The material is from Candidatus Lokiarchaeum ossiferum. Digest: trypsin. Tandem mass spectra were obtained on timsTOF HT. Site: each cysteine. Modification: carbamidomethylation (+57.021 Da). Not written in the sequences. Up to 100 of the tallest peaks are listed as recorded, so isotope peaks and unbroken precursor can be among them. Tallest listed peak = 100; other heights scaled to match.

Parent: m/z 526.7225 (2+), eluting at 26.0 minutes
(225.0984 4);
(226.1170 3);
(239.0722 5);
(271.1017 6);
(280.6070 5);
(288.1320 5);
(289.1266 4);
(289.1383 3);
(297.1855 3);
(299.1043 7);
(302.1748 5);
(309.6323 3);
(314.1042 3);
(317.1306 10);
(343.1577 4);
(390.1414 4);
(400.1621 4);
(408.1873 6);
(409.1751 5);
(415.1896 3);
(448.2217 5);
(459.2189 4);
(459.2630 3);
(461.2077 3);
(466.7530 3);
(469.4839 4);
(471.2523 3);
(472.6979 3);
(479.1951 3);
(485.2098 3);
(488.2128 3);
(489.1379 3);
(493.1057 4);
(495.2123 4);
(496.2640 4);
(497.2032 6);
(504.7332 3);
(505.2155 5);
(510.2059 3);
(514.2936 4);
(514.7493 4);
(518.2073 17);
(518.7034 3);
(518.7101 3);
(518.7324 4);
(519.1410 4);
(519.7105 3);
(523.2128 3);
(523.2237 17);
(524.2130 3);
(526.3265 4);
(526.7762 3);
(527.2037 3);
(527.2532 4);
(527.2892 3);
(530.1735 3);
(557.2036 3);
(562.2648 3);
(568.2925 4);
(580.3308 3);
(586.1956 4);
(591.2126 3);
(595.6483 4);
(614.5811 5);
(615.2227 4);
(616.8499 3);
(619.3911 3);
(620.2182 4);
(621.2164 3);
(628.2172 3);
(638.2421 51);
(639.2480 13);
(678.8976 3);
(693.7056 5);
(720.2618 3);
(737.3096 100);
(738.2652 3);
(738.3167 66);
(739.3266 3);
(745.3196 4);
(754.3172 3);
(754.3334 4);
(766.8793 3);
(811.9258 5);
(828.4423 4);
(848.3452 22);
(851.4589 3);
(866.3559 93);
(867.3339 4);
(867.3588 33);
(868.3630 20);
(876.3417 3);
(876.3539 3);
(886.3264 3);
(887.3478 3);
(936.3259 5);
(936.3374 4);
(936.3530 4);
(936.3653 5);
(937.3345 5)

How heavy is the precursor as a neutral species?
From (m/z − 1.00728) × 2 we get 1051.430 Da.

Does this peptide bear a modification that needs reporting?
Modifications to report: none.

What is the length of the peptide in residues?
It has 8 residues.

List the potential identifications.
- WEVDDTCK	99%

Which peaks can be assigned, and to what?
y6 737.3096 | y7 866.3559 | y6 M+1 738.3167 | y5 638.2421 | y7 M+1 867.3588 | y7-H2O 848.3452 | y7 M+2 868.3630 | precursor-NH3²⁺ 518.2073 | y5 M+1 639.2480 | y3 408.1873 | a2 288.1320 | y5-H2O 620.2182 | y6 M+2 739.3266 | b3 415.1896 | y4 523.2128 | y5-H2O M+1 621.2164 | precursor-NH3²⁺ M+1 518.7101

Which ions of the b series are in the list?
b3.

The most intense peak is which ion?
m/z 737.3096 is assigned as y6, that is, the last 6 residues (VDDTCK), charge 1+.